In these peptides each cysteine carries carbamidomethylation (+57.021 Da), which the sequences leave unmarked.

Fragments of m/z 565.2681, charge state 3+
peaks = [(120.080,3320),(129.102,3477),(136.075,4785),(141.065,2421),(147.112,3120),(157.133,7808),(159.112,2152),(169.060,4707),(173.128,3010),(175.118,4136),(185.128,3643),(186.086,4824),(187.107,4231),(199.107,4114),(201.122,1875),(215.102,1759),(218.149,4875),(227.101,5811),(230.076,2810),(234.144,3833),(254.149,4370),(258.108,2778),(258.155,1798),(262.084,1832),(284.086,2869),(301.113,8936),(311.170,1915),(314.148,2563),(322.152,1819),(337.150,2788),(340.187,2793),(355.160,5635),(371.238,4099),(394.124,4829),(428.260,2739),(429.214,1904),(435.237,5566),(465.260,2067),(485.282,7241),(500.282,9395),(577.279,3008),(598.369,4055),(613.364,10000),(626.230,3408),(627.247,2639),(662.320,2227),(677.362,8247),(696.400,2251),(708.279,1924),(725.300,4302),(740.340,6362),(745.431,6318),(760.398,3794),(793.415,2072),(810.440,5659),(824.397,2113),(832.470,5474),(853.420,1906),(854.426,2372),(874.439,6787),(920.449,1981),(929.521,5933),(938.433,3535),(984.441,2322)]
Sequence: ANDVEGAVNM(ox)LELM(ox)R
ID confidence: 99%
Elemental formula: C68H116N20O26S2
Mass error: +0.8 ppm
Explained intensity: 33%
Cleavages seen: 8 of 14
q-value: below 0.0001
Neutral mass: 1692.782 Da
Explained peaks: 169.060 is b2-NH3; 175.118 is y1; 186.086 is b2; 258.155 is y2-CH4SO; 284.086 is b3-NH3; 301.113 is b3; 322.152 is y2; 371.238 is y3-CH4SO; 435.237 is y3; 500.282 is y4-CH4SO; 613.364 is y5-CH4SO; 677.362 is y5; 760.398 is y6-CH4SO; 824.397 is y6; 874.439 is y7-CH4SO; 938.433 is y7
Probable co-eluting peptide: DNGMHAVIIYDDLSK [z=3] - 147.112 is y1; 230.076 is b2; 234.144 is y2; 577.279 is y5; 626.230 is b6; 725.300 is b7; 740.340 is y6; 853.420 is y7

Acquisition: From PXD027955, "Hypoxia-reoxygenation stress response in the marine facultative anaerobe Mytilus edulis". Organism: Mytilus edulis. Sample conditions: material: digestive gland mitochondria; extract: phosphoprotein enrichment; treatment: normoxic control. The digestion used trypsin. Tandem mass spectra were obtained on Q Exactive.